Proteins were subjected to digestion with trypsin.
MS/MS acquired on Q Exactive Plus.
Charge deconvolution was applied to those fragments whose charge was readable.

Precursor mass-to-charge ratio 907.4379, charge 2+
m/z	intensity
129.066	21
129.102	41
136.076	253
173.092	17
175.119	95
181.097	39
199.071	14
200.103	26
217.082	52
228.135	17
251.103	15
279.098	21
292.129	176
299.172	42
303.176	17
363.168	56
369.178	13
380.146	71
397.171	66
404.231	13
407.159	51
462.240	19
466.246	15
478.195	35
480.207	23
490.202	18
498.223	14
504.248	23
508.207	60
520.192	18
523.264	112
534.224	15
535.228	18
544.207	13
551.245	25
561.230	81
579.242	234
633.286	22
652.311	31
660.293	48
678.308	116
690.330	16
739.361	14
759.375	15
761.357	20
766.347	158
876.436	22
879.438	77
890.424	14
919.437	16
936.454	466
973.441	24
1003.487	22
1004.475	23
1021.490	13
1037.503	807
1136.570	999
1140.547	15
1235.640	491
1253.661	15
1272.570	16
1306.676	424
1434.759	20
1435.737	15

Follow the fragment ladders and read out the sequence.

For precursor m/z 907.4379 and charge 2+: neutral mass 1812.861 Da.

y ions in order from the C-terminus, measured from water plus a proton (19.018):
y1 175.119: +156.101 = R
y2 303.176: +128.057 = Q
y3 466.246: +163.070 = Y
y4 523.264: +57.018 = G
y5 652.311: +129.047 = E
y6 766.347: +114.036 = N
y7 879.438: +113.091 = L/I
y8 936.454: +57.016 = G
y9 1037.503: +101.049 = T
y10 1136.570: +99.067 = V
y11 1235.640: +99.070 = V
y12 1306.676: +71.036 = A
Interval from the last y ion to the full peptide (MH+): 507.19 = residues left unassigned

Reading from the N-terminal end, the b series starts at a proton (1.007):
b2 217.082: +216.075 = tentatively D + T, or E + S, order unknown
b3 380.146: +163.064 = Y
b4 508.207: +128.061 = Q
b5 579.242: +71.035 = A
b6 678.308: +99.066 = V

These singly charged ions give only part of the sequence: [216.075 Da]YQAVVTGLNEGYQR. L = Leu or Ile.

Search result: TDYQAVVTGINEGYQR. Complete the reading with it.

- TD: calculated 216.075, observed 216.075
The whole peptide comes to 1812.864 Da, against 1812.861 measured.

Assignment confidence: 99%
Matched peaks: 136.08 [imm. Y], 175.12 [y1], 199.07 [b2-H2O], 200.10 [int QA], 217.08 [b2], 228.14 [int IN], 251.10 [int DY-CO], 279.10 [int DY], 292.13 [int YQ], 299.17 [int QAV], 303.18 [y2], 363.17 [int YQA], 380.15 [b3], 407.16 [int DYQ], 462.24 [int YQAV], 466.25 [y3], 478.20 [int DYQA], 480.21 [a4], 508.21 [b4], 523.26 [y4], 551.25 [a5], 561.23 [b5-H2O], 579.24 [b5], 652.31 [y5], 660.29 [b6-H2O], 678.31 [b6], 759.38 [b7-H2O], 766.35 [y6], 879.44 [y7], 919.44 [y8-NH3], 936.45 [y8], 1037.50 [y9], 1136.57 [y10], 1235.64 [y11], 1306.68 [y12]